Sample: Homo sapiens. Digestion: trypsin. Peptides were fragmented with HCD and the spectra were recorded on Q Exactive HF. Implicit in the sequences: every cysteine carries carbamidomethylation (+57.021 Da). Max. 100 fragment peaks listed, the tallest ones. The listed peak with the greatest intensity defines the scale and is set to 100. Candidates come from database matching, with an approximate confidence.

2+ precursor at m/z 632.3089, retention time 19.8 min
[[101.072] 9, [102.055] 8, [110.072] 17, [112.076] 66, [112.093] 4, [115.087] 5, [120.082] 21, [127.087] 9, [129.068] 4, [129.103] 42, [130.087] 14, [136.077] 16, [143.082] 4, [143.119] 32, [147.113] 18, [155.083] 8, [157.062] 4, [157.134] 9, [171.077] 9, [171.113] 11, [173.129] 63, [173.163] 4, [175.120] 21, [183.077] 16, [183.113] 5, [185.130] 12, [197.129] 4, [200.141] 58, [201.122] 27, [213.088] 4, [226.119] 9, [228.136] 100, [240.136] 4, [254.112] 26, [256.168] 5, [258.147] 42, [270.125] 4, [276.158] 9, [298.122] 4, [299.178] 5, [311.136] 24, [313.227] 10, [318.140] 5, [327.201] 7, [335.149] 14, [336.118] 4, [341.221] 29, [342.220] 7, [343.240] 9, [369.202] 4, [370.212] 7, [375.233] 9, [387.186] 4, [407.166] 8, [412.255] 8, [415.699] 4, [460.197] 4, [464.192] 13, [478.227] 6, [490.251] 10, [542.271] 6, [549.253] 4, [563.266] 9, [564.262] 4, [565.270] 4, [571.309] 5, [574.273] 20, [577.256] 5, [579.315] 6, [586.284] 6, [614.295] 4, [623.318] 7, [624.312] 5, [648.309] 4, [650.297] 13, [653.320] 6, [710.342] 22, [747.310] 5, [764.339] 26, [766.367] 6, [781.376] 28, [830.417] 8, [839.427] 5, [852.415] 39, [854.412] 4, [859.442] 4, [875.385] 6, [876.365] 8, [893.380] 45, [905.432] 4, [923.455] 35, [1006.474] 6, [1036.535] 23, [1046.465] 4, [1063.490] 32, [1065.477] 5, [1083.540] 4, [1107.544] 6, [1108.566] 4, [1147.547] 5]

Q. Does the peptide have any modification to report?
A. No.

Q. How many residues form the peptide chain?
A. The peptide is 11 residues long.

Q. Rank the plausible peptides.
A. SLGIENSVECR
Certainty: 0.99
Close rivals: none found

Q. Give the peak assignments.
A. {"a2": 173.129, "y7": 893.380, "b3": 258.147, "y9": 1063.490, "b2": 201.122, "y6": 764.339, "y1": 175.120, "y2": 335.149, "y3": 464.192, "y5": 650.297, "y4": 563.266, "imm. E": 102.055, "y7-NH3": 876.365, "y8": 1006.474, "y6-NH3": 747.310, "b2-H2O": 183.113, "b3-H2O": 240.136, "y9-NH3": 1046.465}

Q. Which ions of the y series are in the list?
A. y1, y2, y3, y4, y5, y6, y7, y8 and y9.

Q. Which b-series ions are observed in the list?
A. b2 and b3.

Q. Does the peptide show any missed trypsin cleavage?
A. No, none.